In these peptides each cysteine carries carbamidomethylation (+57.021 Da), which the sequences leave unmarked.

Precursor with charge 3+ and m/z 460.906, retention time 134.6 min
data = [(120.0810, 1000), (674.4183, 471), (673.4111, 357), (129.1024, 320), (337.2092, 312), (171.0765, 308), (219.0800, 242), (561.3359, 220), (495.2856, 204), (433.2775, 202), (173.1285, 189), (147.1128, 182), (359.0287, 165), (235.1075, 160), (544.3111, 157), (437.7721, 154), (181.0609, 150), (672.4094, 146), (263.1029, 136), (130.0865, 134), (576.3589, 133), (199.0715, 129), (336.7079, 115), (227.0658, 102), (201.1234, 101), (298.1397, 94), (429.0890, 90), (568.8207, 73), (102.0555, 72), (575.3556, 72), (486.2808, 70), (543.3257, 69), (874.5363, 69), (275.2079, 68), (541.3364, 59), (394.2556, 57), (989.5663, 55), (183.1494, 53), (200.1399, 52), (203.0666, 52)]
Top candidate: EDFDSLLQSAKK, confident, 99%
Monoisotopic mass: 1379.6933 Da | Backbone bonds with an ion: 9 of 11 | Protein: Amino acid transporter heavy chain SLC3A2 (SLC3A2, P08195) | Protein positions: 288-299 | Organism: Homo sapiens
Ion assignments: 120.08 Imm-F; 674.42 y6; 129.10 y1-H2O; 561.34 y5; 495.29 y9++; 433.28 y4; 173.13 int SL-CO; 147.11 y1; 235.11 int DF-CO; 544.31 y5-NH3; 437.77 y8++; 263.10 int DF; 130.09 y1-NH3; 227.07 b2-H2O; 201.12 int SL; 568.82 y10++; 102.06 a1; 486.28 y9-H2O++; 543.33 y5-H2O; 874.54 y8; 275.21 y2; 394.26 y7++; 989.57 y9; 200.14 int AK; 203.07 int DS

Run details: The sample derives from Homo sapiens. The sample: material: cell line; strain: OVISE. Protein digestion was performed with trypsin. Tandem mass spectra were obtained by HCD.